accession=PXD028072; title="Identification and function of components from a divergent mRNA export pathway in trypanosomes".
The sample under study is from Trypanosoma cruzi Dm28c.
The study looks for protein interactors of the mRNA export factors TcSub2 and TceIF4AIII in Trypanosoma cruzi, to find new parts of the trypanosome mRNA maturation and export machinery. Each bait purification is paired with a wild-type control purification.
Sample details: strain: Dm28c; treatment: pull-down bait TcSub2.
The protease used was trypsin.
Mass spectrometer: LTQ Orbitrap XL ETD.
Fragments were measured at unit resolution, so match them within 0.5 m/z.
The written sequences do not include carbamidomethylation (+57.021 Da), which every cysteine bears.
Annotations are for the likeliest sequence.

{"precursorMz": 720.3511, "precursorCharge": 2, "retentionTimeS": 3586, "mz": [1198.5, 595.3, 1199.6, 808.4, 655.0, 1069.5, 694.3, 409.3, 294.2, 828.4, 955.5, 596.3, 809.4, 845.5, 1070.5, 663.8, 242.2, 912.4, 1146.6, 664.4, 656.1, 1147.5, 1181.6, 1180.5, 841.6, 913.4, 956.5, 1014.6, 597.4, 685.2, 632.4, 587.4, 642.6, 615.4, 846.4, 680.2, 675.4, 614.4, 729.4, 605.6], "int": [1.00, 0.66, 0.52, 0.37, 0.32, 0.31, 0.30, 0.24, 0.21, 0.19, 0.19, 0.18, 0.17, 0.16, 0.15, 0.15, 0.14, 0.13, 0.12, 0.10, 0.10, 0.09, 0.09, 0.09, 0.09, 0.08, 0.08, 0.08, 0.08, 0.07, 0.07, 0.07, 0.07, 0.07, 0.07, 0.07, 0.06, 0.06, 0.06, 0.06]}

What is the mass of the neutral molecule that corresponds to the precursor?
With 1.00728 as the proton mass, (m/z − 1.00728) × 2 = 1438.688 Da.

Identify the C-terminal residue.
K, that is, lysine.

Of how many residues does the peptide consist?
11 residues in total.

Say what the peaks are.
b2 = 242.2 | y2 = 294.2 | y3 = 409.3 | y4 = 595.3 | y4+i = 596.3 | b5-H2O = 614.4 | b5-NH3 = 615.4 | b5 = 632.4 | y10-H2O²⁺ = 655.0 | y10²⁺ = 663.8 | y5 = 694.3 | b6-NH3 = 729.4 | y6 = 808.4 | y6+i = 809.4 | b7-NH3 = 828.4 | b7 = 845.5 | b7+i = 846.4 | y7 = 955.5 | y7+i = 956.5 | b8-NH3 = 1014.6 | y8 = 1069.5 | y8+i = 1070.5 | b9 = 1146.6 | b9+i = 1147.5 | y9-H2O = 1180.5 | y9-NH3 = 1181.6 | y9 = 1198.5 | y9+i = 1199.6

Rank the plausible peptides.
IQENFNVWDFK
ID confidence: 99%

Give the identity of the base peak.
m/z: 1198.5 | Ion: y9 | Description: the last 9 residues (ENFNVWDFK), charge 1+

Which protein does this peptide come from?
9,11-endoperoxide prostaglandin H2 reductase (Tc00.1047053511287.49, Q4DJ07), residues 241 to 251.

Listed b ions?
b2, b5, b7 and b9.